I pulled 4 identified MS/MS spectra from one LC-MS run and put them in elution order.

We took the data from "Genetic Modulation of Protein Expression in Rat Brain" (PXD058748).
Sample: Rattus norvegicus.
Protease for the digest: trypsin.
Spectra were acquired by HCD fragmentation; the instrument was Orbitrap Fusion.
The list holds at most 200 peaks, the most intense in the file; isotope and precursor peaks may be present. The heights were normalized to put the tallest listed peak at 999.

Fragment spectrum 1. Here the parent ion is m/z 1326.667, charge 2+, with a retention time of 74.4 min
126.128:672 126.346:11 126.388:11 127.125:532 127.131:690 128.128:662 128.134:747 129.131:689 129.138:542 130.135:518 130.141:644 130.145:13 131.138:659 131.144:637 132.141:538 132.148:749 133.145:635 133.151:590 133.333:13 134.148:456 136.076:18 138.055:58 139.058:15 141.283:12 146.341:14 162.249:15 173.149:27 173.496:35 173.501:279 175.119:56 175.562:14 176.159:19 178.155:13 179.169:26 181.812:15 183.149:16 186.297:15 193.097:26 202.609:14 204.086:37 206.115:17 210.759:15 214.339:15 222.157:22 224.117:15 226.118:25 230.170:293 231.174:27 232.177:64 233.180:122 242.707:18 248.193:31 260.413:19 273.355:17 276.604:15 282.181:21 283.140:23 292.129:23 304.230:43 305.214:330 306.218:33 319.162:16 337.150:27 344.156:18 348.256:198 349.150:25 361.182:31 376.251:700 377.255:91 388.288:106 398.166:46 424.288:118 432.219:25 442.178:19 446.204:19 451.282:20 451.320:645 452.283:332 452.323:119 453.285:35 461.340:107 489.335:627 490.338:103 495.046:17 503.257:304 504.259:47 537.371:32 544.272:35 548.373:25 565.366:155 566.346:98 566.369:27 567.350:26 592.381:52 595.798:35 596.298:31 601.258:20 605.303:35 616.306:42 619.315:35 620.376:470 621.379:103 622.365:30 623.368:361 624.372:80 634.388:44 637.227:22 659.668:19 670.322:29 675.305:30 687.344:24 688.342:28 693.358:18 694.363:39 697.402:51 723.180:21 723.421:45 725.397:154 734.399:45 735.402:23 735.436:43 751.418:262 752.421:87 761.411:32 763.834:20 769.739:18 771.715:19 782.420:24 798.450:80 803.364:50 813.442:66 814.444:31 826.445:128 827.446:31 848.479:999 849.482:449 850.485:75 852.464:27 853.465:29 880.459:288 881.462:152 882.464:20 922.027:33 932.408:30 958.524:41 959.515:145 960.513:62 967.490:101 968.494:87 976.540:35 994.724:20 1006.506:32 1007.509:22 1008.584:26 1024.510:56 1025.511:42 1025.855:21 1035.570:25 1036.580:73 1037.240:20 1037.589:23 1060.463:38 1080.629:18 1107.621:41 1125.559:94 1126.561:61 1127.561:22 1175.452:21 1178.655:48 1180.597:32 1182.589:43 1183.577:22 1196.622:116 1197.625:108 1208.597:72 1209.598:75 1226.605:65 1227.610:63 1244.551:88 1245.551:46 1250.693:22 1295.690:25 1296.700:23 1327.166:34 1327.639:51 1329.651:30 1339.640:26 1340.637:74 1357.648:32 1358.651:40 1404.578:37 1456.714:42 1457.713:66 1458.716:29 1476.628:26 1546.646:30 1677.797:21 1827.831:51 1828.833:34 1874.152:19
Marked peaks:
tag reporter: 126.128
tag reporter: 127.125
tag reporter: 127.131
tag reporter: 128.128
tag reporter: 128.134
tag reporter: 129.131
tag reporter: 129.138
tag reporter: 130.135
tag reporter: 130.141
tag reporter: 130.145
tag reporter: 131.138
tag reporter: 131.144
tag reporter: 132.141
tag reporter: 132.148
tag reporter: 133.145
tag reporter: 133.151
tag reporter: 134.148
immonium Y: 136.076
int(QP): 226.118
int(PQG): 283.140
int(YQ): 292.129
whole tag: 305.214
whole tag iso1: 306.218
a1: 348.256
int(GYQ): 349.150
b1: 376.251
b1 iso1: 377.255
int(PQGD): 398.166
int(GYQP): 446.204
y1: 451.320
y1 iso1: 452.323
a2: 461.340
b2: 489.335
b2 iso1: 490.338
y2: 566.346
y2 iso1: 567.350
a3: 592.381
b3: 620.376
b3 iso1: 621.379
y3: 623.368
y3 iso1: 624.372
a4: 723.421
y4-NH3: 734.399
y4-NH3 iso1: 735.402
b4: 751.418
b4 iso1: 752.421
y5: 848.479
y5 iso1: 849.482
y5 iso2: 850.485
a5: 852.464
a5 iso1: 853.465
b5: 880.459
b5 iso1: 881.462
b5 iso2: 882.464
y6-H2O: 958.524
y6-NH3: 959.515
y6-NH3 iso1: 960.513
b6: 967.490
b6 iso1: 968.494
y6: 976.540
b7-H2O: 1006.506
b7-H2O iso1: 1007.509
b7: 1024.510
b7 iso1: 1025.511
b8: 1125.559
b8 iso1: 1126.561
b8 iso2: 1127.561
y8: 1196.622
y8 iso1: 1197.625
b9-H2O: 1208.597
b9-H2O iso1: 1209.598
b9: 1226.605
b9 iso1: 1227.610
y9: 1295.690
y9 iso1: 1296.700
a10: 1329.651
b10-H2O: 1339.640
b10: 1357.648
b10 iso1: 1358.651
b11: 1456.714
b11 iso1: 1457.713
b11 iso2: 1458.716
Best match: [+304.2071]-ALMMESGTTMVGYQPQGDK[+304.2071], 99%
Bonds covered: 16 of 18
Source protein: Glutamate decarboxylase 1 (Gad1, P18088)
Position in protein: 543-561
Precursor neutral mass: 2651.319 Da

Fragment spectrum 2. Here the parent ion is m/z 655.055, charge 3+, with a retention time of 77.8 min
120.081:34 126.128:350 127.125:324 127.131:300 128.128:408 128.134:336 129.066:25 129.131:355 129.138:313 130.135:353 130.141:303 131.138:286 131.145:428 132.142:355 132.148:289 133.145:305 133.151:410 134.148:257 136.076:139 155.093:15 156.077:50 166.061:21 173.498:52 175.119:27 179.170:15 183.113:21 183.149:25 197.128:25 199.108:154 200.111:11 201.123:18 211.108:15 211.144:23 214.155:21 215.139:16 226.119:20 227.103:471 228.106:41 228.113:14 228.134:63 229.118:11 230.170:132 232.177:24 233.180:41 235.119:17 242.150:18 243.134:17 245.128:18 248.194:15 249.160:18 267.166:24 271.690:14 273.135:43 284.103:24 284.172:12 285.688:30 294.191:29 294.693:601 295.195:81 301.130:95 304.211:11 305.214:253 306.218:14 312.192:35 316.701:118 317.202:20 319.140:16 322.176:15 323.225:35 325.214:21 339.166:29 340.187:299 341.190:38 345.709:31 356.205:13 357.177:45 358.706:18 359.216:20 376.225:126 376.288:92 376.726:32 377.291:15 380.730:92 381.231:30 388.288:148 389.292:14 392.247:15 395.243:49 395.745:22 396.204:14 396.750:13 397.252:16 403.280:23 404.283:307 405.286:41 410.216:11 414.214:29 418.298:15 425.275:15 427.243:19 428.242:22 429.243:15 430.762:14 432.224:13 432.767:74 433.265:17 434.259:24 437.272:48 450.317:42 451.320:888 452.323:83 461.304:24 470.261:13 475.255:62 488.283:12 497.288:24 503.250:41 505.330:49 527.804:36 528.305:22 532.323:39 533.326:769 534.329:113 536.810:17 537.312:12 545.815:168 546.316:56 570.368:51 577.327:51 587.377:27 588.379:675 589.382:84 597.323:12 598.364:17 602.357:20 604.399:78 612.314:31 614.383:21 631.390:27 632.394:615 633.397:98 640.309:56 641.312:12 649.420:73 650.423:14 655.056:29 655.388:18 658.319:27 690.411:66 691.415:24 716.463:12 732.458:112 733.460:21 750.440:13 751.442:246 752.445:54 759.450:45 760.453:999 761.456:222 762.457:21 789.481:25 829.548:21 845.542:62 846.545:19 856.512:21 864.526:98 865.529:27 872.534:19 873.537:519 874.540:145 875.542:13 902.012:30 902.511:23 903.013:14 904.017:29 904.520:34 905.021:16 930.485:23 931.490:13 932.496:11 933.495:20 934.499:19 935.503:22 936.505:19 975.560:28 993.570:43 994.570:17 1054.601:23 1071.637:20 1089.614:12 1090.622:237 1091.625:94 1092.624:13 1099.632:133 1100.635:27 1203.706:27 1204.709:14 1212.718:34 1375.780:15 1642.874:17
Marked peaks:
tag reporter: 126.128
tag reporter: 127.125
tag reporter: 127.131
tag reporter: 128.128
tag reporter: 128.134
tag reporter: 129.131
tag reporter: 129.138
tag reporter: 130.135
tag reporter: 130.141
tag reporter: 131.138
tag reporter: 131.145
tag reporter: 132.142
tag reporter: 132.148
tag reporter: 133.145
tag reporter: 133.151
tag reporter: 134.148
immonium Y: 136.076
int(LP-CO): 183.149
int(PE-CO): 199.108
int(PE-CO) iso1: 200.111
int(EV-CO): 201.123
int(EV-H2O): 211.108
int(LP): 211.144
int(QL-CO): 214.155
int(EL-CO): 215.139
int(PE): 227.103
int(PE) iso1: 228.106
int(VQ): 228.134
int(EV): 229.118
int(QL): 242.150
int(EL): 243.134
int(YH-CO): 273.135
y2 2+: 294.693
y2 2+ iso1: 295.195
int(YH): 301.130
whole tag: 305.214
whole tag iso1: 306.218
int(LPE-H2O): 322.176
int(EVQ-H2O): 339.166
int(LPE): 340.187
int(LPE) iso1: 341.190
int(EVQ): 357.177
y3 2+: 376.225
a1: 376.288
y3 2+ iso1: 376.726
a1 iso1: 377.291
b1: 404.283
b1 iso1: 405.286
int(LYH): 414.214
y4 2+: 432.767
y4 2+ iso1: 433.265
y1: 451.320
y1 iso1: 452.323
int(EVQL): 470.261
y5-H2O 2+: 488.283
y5 2+: 497.288
int(PELY): 503.250
a2: 505.330
b2: 533.326
b2 iso1: 534.329
y6-H2O 2+: 536.810
y6-H2O 2+ iso1: 537.312
y6 2+: 545.815
y6 2+ iso1: 546.316
y2-H2O: 570.368
y2: 588.379
y2 iso1: 589.382
y7 2+: 602.357
a3: 604.399
b3-H2O: 614.383
b3: 632.394
b3 iso1: 633.397
int(PELYH): 640.309
int(PELYH) iso1: 641.312
precursor 3+: 655.056
precursor 3+ iso1: 655.388
a4: 732.458
a4 iso1: 733.460
y3: 751.442
y3 iso1: 752.445
b4: 760.453
b4 iso1: 761.456
b4 iso2: 762.457
a5: 845.542
a5 iso1: 846.545
b5-NH3: 856.512
y4: 864.526
y4 iso1: 865.529
b5: 873.537
b5 iso1: 874.540
b5 iso2: 875.542
y5-H2O: 975.560
y5: 993.570
y5 iso1: 994.570
a7: 1071.637
y6: 1090.622
y6 iso1: 1091.625
y6 iso2: 1092.624
b7: 1099.632
b7 iso1: 1100.635
y7: 1203.706
y7 iso1: 1204.709
b8: 1212.718
b9: 1375.780
Best match: [+304.2071]-VEVQLPELYHK[+304.2071], 99%
Bonds covered: 10 of 10
Source protein: Voltage-gated potassium channel subunit beta-1 (Kcnab1, P63144)
Position in protein: 259-269
Precursor neutral mass: 1962.143 Da

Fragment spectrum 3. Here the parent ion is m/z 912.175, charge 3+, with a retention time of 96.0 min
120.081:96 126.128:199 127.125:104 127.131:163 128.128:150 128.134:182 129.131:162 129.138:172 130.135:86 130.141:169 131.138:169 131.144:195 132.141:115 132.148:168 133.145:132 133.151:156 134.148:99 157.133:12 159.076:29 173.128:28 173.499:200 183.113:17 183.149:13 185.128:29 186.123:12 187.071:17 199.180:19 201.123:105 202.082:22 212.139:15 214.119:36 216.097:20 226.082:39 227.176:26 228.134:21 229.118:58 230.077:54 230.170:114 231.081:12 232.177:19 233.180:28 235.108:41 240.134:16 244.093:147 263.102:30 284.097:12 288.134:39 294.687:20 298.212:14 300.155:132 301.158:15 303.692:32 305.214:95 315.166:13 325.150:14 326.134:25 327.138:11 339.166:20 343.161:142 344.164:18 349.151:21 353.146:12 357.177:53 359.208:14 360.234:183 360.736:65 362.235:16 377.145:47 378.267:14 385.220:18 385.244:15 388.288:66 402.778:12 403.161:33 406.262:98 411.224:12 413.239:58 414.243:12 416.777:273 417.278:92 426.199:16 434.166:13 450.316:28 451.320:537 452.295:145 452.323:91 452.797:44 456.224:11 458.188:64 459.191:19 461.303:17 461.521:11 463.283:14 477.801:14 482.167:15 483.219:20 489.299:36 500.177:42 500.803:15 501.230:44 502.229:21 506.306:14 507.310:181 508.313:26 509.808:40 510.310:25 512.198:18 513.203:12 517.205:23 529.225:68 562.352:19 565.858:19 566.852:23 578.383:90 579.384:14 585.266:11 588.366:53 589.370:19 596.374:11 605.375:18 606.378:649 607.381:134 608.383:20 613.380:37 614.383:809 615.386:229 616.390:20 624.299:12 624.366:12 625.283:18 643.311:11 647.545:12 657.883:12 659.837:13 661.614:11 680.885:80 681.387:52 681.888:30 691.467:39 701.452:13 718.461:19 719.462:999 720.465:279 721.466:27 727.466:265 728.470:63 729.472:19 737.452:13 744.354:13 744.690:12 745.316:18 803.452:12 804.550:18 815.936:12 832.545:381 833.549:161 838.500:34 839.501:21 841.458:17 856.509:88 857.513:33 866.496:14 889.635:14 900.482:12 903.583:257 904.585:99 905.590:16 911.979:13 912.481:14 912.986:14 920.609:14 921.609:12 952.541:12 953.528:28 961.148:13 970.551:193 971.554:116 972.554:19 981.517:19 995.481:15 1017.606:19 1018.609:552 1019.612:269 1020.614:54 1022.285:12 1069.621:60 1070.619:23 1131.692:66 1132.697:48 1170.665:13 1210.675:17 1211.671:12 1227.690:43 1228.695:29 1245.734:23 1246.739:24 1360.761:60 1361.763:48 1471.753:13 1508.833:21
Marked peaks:
immonium F: 120.081
tag reporter: 126.128
tag reporter: 127.125
tag reporter: 127.131
tag reporter: 128.128
tag reporter: 128.134
tag reporter: 129.131
tag reporter: 129.138
tag reporter: 130.135
tag reporter: 130.141
tag reporter: 131.138
tag reporter: 131.144
tag reporter: 132.141
tag reporter: 132.148
tag reporter: 133.145
tag reporter: 133.151
tag reporter: 134.148
int(LA-CO): 157.133
int(GT): 159.076
int(TV-CO): 173.128
int(TV-H2O): 183.113
int(LA): 185.128
int(VN-CO): 186.123
int(AD): 187.071
int(LL-CO): 199.180
int(TV): 201.123
int(ND-CO): 202.082
int(VN): 214.119
int(NE-CO): 216.097
int(NE-H2O): 226.082
int(LL): 227.176
int(IN): 228.134
int(DI): 229.118
int(ND): 230.077
int(ND) iso1: 231.081
int(DF-CO): 235.108
int(NE): 244.093
int(DF): 263.102
int(LLA): 298.212
int(LAD): 300.155
int(LAD) iso1: 301.158
whole tag: 305.214
int(TVN): 315.166
int(NEI-H2O): 339.166
int(DIN): 343.161
int(DIN) iso1: 344.164
int(NEI): 357.177
int(NDF): 377.145
a1: 378.267
b1: 406.262
int(LLAD): 413.239
int(LLAD) iso1: 414.243
int(NDFG): 434.166
y1: 451.320
y1 iso1: 452.323
int(DIND): 458.188
int(DIND) iso1: 459.191
b2-H2O: 489.299
b2: 507.310
b2 iso1: 508.313
a3: 578.383
a3 iso1: 579.384
b3-H2O: 588.366
b3-H2O iso1: 589.370
y2-H2O: 596.374
b3: 606.378
b3 iso1: 607.381
b3 iso2: 608.383
y2: 614.383
y2 iso1: 615.386
y2 iso2: 616.390
a4: 691.467
b4-H2O: 701.452
b4: 719.462
b4 iso1: 720.465
b4 iso2: 721.466
y3: 727.466
y3 iso1: 728.470
y3 iso2: 729.472
a5: 804.550
b5: 832.545
b5 iso1: 833.549
y4-H2O: 838.500
y4-H2O iso1: 839.501
y4: 856.509
y4 iso1: 857.513
b6: 903.583
b6 iso1: 904.585
b6 iso2: 905.590
y5-H2O: 952.541
y5-NH3: 953.528
y5: 970.551
y5 iso1: 971.554
y5 iso2: 972.554
b7: 1018.609
b7 iso1: 1019.612
b7 iso2: 1020.614
y6: 1069.621
y6 iso1: 1070.619
b8: 1131.692
b8 iso1: 1132.697
y7: 1170.665
y8: 1227.690
y8 iso1: 1228.695
b9: 1245.734
b9 iso1: 1246.739
b10: 1360.761
b10 iso1: 1361.763
Best match: [+304.2071]-TTVLLADINDFGTVNEIYK[+304.2071], 99%
Bonds covered: 18 of 18
Precursor neutral mass: 2733.503 Da

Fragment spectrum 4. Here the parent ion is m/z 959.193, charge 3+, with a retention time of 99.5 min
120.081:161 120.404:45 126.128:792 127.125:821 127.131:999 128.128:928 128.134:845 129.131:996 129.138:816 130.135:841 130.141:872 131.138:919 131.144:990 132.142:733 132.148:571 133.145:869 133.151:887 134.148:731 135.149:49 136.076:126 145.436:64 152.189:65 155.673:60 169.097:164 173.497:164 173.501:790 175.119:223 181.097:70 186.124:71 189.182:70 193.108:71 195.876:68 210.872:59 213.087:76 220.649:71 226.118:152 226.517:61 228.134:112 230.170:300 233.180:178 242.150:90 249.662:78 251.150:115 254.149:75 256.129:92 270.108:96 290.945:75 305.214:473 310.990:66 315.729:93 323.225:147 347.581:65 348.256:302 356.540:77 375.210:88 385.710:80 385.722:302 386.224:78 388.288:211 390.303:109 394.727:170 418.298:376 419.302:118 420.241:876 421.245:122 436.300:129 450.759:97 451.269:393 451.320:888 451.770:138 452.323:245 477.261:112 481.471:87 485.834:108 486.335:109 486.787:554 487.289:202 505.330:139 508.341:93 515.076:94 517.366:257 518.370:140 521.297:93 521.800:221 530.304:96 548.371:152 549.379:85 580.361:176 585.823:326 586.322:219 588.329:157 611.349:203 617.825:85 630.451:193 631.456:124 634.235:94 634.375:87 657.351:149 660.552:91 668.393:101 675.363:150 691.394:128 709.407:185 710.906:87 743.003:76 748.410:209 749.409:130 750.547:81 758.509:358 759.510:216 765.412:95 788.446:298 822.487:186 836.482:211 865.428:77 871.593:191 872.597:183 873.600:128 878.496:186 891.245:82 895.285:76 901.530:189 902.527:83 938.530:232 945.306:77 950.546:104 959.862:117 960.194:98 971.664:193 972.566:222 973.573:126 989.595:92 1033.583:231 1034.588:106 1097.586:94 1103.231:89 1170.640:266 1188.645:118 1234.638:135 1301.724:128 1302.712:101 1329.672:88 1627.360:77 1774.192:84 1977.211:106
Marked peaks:
tag reporter: 126.128
tag reporter: 127.125
tag reporter: 127.131
tag reporter: 128.128
tag reporter: 128.134
tag reporter: 129.131
tag reporter: 129.138
tag reporter: 130.135
tag reporter: 130.141
tag reporter: 131.138
tag reporter: 131.144
tag reporter: 132.142
tag reporter: 132.148
tag reporter: 133.145
tag reporter: 133.151
tag reporter: 134.148
tag reporter: 135.149
int(PAS): 256.129
whole tag: 305.214
b1: 420.241
b1 iso1: 421.245
y1: 451.320
y1 iso1: 452.323
y2: 580.361
y7-CH4SO 2+: 585.823
y7-CH4SO 2+ iso1: 586.322
b3: 588.329
y7 2+: 617.825
b4-H2O: 657.351
b4: 675.363
y3-H2O: 691.394
y3: 709.407
b5: 788.446
y4: 822.487
b6: 901.530
b6 iso1: 902.527
y5: 950.546
b7: 972.566
b7 iso1: 973.573
y6-CH4SO: 1033.583
y6-CH4SO iso1: 1034.588
y6: 1097.586
b9-H2O: 1170.640
b9: 1188.645
y7: 1234.638
b10: 1301.724
Best match: [+304.2071]-DPASLLASELVQLHM[+15.9949]QLEEK[+304.2071], 99%
Bonds covered: 15 of 19
Precursor neutral mass: 2874.557 Da